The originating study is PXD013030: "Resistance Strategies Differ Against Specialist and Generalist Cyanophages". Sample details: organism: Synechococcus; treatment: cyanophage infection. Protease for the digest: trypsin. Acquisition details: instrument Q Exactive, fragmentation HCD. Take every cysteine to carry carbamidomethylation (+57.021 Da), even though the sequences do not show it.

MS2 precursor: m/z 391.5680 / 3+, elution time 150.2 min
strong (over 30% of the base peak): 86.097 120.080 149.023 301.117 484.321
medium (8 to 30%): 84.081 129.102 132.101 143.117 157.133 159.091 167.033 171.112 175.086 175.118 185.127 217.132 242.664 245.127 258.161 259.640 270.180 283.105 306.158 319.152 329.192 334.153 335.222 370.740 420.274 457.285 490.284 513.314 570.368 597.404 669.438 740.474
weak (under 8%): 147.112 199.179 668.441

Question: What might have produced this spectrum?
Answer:
1) FWVAVIKPGR | secure

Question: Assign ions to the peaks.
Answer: 120.080 imm(F), 86.097 imm(L/I), 329.192 y3, 420.274 y8 2+, 370.740 y7 2+, 570.368 y5, 175.118 y1, 740.474 y7, 669.438 y6, 457.285 y4, 306.158 a2, 171.112 int. VA, 159.091 imm(W), 513.314 y9 2+, 335.222 y6 2+, 270.180 int. VAV, 84.081 imm(K-NH3), 143.117 int. VA-CO, 334.153 b2

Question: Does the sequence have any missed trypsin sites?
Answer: None.

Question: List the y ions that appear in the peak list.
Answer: y1, y3, y4, y5, y6, y7, y8 and y9.

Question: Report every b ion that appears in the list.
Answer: b2.